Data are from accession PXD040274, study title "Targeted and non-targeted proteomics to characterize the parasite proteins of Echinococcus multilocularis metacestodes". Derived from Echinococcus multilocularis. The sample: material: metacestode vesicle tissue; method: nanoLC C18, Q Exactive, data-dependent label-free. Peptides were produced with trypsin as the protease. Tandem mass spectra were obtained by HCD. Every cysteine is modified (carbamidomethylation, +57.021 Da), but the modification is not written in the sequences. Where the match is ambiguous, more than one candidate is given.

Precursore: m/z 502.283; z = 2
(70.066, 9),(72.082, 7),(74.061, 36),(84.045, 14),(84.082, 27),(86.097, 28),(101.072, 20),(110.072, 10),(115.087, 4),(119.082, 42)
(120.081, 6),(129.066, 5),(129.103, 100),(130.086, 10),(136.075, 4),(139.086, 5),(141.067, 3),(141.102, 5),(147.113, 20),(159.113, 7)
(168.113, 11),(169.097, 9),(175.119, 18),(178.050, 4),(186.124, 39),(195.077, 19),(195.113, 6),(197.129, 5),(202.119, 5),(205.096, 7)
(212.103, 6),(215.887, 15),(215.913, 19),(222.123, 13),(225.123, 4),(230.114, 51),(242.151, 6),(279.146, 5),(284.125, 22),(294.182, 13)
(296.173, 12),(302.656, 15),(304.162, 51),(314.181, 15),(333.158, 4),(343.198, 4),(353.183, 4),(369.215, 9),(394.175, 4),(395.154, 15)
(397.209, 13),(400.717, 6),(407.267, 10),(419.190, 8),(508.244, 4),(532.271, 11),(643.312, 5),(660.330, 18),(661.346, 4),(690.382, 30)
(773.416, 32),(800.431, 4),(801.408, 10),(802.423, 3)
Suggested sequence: GKQPADLFK
P(correct): 99%
Chemical formula: C46H74N12O13
Share of listed intensity explained: 46%
Bond coverage: 5 of 8
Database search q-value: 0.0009
Neutral mass: 1002.551 Da
Fragment annotation: imm P at 70.066; imm Q-NH3 at 84.045; imm K-NH3 at 84.082; imm L/I at 86.097; imm Q at 101.072; imm F at 120.081; y1-H2O at 129.103; y1-NH3 at 130.086; y1 at 147.113; b2-H2O at 168.113; b2-NH3 at 169.097; b2 at 186.124; internal-PAD at 284.125; y2 at 294.182; b3-H2O at 296.173; b3 at 314.181; internal-PADL at 397.209; y7-H2O 2+ at 400.717; y3 at 407.267; y6 at 690.382; y7-H2O at 800.431; y7-NH3 at 801.408
Likely also present: TQLQLDER (2+), giving y1 at 175.119; b2 at 230.114; y2 at 304.162; b3 at 343.198; y3 at 419.190; y4 at 532.271; y5 at 660.330; y6 at 773.416